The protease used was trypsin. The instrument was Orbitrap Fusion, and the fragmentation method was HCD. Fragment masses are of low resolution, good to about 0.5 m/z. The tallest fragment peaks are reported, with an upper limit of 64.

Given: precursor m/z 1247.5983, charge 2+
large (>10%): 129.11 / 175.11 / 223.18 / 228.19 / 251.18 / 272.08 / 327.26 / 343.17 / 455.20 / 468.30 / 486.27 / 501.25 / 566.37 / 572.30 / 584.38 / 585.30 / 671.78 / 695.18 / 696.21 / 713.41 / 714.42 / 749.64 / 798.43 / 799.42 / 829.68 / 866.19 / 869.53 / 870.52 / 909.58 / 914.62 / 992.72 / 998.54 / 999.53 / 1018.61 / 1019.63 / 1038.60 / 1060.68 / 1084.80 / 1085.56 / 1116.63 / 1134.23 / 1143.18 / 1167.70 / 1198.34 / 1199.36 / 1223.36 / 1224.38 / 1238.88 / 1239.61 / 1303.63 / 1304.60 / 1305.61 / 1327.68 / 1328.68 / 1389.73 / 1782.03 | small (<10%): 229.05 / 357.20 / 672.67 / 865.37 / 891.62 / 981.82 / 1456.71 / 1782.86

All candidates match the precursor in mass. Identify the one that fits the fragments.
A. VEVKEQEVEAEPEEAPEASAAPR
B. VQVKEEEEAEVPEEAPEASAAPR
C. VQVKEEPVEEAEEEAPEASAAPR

It's C: VQVKEEPVEEAEEEAPEASAAPR.

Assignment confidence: high, 99%
Interpreted peaks:
b6 713.41
b2 228.19
y20 2+ 1084.80
parent-H2O 2+ 1238.88
y8 798.43
y21 2+ 1134.23
b5 584.38
y9 869.53
b6 13C 714.42
b3 327.26
y13 1327.68
y10 998.54
y8 13C 799.42
y13 13C 1328.68
b9 1038.60
y2 272.08
y9 13C 870.52
b5-H2O 566.37
b10 1167.70
y6 572.30
y22 2+ 1198.34
b5 13C 585.30
y5 501.25
y3 343.17
y1 175.11
y10 13C 999.53
b8 909.58
b4 455.20
b8-H2O or y17 2+ 891.62
y14 1456.71